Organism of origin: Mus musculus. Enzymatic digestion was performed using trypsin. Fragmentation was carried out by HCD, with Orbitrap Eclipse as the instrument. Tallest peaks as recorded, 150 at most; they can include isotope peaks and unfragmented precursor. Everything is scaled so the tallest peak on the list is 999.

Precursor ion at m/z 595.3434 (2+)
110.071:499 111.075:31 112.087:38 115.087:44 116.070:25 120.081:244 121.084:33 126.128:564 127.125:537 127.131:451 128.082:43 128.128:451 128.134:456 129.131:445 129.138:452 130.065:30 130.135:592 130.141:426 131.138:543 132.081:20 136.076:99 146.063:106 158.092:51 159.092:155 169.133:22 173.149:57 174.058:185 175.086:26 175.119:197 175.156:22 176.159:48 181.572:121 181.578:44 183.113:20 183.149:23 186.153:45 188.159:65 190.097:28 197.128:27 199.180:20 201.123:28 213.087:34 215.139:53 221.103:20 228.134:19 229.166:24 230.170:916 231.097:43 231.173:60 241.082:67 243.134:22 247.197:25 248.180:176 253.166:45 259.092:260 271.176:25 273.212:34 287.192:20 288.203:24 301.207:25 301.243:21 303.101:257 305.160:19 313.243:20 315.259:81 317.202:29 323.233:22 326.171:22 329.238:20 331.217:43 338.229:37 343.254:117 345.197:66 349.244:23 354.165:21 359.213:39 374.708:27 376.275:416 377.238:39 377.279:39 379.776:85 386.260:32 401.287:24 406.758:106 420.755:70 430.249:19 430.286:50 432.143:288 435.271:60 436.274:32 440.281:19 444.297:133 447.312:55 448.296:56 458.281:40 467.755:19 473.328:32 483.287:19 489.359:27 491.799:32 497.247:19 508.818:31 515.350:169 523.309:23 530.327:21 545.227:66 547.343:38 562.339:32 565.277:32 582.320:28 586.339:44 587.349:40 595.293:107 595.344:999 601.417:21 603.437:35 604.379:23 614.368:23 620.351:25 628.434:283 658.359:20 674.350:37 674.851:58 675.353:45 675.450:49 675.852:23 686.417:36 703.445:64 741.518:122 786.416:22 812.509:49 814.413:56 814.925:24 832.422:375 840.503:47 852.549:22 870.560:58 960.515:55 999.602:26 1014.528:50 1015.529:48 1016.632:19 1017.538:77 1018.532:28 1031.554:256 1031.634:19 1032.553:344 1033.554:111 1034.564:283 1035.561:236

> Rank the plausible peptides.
{"(+42.01)-MEEILRK(+229.16)": "very high, 99%"}

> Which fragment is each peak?
y1 376.275 | y4^2+ 379.776 | y5^2+ 444.297 | y6 1016.632 | y6^2+ 508.818 | b1 174.058 | b2 303.101 | b3 432.143 | b4 545.227 | b6 814.413 | y2-NH3 515.350 | y3-NH3 628.434 | y4-NH3 741.518 | y5-NH3 870.560 | y6-NH3 999.602 | a1 146.063 | a6 786.416 | prec-H2O^2+ 586.339 | prec^2+ 595.344 | imm(R-NH3) 112.087 | cleaved tag 230.170 | tag reporter 126.128 | tag reporter 127.125 | tag reporter 127.131 | tag reporter 128.128 | tag reporter 128.134 | tag reporter 129.131 | tag reporter 129.138 | tag reporter 130.135 | tag reporter 130.141 | tag reporter 131.138 | cleaved tag iso1 231.173 | y1 iso1 377.279